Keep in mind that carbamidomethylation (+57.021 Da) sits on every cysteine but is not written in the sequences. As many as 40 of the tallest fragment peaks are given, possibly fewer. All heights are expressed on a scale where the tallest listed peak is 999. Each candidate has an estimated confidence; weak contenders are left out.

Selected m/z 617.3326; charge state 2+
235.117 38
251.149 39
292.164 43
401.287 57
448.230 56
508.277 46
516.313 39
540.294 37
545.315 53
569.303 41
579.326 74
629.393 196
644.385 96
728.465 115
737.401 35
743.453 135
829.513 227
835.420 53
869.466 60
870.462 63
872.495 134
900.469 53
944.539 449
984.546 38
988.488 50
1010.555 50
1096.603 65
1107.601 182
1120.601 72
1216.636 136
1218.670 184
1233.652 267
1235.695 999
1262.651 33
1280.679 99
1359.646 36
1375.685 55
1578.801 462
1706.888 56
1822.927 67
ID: HNLTIFFDVK, 90%
PTMs: none
Calculated mass: 1232.6554 Da
Precursor mass error: -3.8 ppm
Cleavages seen: 4 of 9
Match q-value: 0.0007
Precursor neutral mass: 1232.651 Da
Ion assignments:
b_4-H2O: 448.230
y_4: 508.277
y_9-NH3++: 540.294
b_5: 579.326
b_8: 988.488
y_9: 1096.603

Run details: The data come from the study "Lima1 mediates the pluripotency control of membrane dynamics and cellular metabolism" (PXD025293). Species sampled: Mus musculus. Experimental condition: treatment: proximity-dependent biotinylation of Lima1 interactors; extract: anti-biotin antibody enrichment of biotinylated peptides. The digestion used trypsin. Recorded on timsTOF Pro. The software merged each recognised isotope cluster into one peak at charge 1.